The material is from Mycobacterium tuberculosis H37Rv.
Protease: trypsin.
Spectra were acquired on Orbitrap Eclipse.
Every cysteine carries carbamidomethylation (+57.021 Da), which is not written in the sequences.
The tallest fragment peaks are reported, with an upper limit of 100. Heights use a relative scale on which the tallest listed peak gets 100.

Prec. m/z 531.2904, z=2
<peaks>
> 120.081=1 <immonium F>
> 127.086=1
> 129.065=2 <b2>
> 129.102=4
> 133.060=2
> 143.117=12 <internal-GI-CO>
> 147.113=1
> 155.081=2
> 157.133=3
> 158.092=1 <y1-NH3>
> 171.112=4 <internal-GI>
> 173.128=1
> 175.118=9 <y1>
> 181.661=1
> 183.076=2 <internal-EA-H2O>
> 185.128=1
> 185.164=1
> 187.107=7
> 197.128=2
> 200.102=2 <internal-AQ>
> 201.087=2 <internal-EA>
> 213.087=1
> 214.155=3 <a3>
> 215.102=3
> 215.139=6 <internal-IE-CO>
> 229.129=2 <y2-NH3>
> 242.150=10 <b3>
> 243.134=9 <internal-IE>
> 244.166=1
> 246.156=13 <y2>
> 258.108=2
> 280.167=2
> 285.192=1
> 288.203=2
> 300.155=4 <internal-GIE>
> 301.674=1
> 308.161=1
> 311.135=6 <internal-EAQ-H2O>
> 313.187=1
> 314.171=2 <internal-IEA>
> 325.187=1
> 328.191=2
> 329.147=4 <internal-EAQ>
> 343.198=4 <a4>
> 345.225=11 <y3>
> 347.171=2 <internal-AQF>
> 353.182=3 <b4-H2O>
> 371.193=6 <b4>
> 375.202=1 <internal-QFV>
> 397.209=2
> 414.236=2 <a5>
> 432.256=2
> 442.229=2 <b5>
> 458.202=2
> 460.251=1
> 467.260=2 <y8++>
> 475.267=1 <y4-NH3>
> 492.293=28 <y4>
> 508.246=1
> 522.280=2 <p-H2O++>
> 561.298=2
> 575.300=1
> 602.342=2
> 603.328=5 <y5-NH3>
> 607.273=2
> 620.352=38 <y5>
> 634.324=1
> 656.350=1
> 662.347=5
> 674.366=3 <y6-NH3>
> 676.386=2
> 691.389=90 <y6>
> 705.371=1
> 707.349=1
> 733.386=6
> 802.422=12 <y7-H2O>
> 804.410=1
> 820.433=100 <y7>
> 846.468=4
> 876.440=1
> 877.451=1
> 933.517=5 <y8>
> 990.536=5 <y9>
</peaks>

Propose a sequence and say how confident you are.
AGIEAQFVAR
Conf.: 99%

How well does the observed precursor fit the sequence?
Theoretical m/z = 531.2905, thus error = -0.3 ppm.

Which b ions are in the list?
b2, b3, b4 and b5.

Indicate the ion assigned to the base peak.
Peak at m/z 820.433, assigned y7: the last 7 residues (EAQFVAR), charge 1+.